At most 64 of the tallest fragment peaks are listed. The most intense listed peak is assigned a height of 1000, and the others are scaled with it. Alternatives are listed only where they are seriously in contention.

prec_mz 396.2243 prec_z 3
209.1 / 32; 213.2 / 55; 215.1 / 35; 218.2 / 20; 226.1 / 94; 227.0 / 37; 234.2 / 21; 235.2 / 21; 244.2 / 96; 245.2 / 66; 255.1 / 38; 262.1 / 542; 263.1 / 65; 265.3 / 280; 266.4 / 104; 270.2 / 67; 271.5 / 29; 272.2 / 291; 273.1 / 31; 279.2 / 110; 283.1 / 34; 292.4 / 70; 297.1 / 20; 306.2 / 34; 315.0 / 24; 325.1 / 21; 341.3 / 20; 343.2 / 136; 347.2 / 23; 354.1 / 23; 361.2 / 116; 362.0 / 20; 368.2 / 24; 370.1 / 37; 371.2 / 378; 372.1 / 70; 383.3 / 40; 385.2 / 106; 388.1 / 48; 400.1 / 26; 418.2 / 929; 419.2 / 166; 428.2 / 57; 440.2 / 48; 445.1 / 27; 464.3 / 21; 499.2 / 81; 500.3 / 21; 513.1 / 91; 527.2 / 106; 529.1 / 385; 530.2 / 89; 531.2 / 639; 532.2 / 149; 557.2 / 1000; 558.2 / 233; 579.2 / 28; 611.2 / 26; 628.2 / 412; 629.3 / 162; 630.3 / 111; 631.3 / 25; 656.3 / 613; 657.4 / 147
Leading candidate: RDVWVIGVDK (confident)
Mods: none; Calculated mass: 1185.6506 Da; Cleavages seen: 7 of 9; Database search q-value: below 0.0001; Organism: Bacillus subtilis; Precursor neutral mass: 1185.651 Da
Peaks accounted for:
m/z 557.2: b4
m/z 418.2: y4
m/z 531.2: y5
m/z 656.3: b5
m/z 262.1: y2
m/z 371.2: b3
m/z 272.2: b2
m/z 558.2: b4 iso1
m/z 419.2: y4 iso1
m/z 532.2: y5 iso1
m/z 657.4: b5 iso1
m/z 343.2: a3 or y3-H2O
m/z 361.2: y3
m/z 279.2: b4^2
m/z 385.2: b6^2
m/z 372.1: b3 iso1
m/z 255.1: b2-NH3
m/z 362.0: y3 iso1

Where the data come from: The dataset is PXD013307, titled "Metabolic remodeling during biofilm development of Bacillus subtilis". Source organism: Bacillus subtilis subsp. subtilis NCIB 3610 = ATCC 6051 = DSM 10. Sample conditions: strain: NCIB 3610; material: pellicle biofilm cells; time: 32 h. Enzymatic digestion was performed using trypsin. Fragmentation type: HCD. Fragments were measured at unit resolution, so match them within 0.5 m/z.